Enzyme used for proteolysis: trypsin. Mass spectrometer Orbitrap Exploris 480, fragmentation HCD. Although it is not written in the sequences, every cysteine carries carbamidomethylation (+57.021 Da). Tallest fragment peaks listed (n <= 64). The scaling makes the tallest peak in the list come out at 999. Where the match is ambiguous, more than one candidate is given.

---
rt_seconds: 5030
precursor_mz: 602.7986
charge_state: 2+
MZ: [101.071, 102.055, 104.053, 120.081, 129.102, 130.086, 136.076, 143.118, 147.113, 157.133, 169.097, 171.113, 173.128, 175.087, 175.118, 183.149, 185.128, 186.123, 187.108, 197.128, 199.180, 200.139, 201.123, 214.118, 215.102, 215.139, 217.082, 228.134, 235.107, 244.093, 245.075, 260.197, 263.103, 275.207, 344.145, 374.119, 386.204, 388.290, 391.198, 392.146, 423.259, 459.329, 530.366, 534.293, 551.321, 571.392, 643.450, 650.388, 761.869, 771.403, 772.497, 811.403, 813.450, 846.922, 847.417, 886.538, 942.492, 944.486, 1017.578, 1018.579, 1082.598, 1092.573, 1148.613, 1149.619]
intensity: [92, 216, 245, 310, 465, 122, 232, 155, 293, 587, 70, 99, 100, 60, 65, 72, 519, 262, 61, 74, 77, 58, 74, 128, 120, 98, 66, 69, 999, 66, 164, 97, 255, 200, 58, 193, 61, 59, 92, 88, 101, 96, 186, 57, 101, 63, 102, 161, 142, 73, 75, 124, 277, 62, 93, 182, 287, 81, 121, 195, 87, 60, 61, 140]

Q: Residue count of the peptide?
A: It contains 9 residues.

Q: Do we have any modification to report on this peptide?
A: Nope.

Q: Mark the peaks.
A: 147.113 -> y_1 +K; 260.197 -> y_2 +L; 423.259 -> y_3 +Y; 551.321 -> y_4 +Q; 650.388 -> y_5 +V; 813.450 -> y_6 +Y; 942.492 -> y_7 +E; 263.103 -> b_2 +DF; 392.146 -> b_3 +E; 129.102 -> y_1-H2O; 130.086 -> y_1-NH3; 534.293 -> y_4-NH3; 235.107 -> a_2; 391.198 -> YVQ internal; 101.071 -> Q immonium; 102.055 -> E immonium; 120.081 -> F immonium; 136.076 -> Y immonium

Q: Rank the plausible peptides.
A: DFEYVQYLK, 99%
Looks chimeric with: LAVDEEMMNEIAAIKK (3+, m/z 602.31): 185.128 -> b_2; 275.207 -> y_2; 388.290 -> y_3; 459.329 -> y_4; 530.366 -> y_5; 643.450 -> y_6; 772.497 -> y_7; 886.538 -> y_8; 1017.578 -> y_9; 1148.613 -> y_10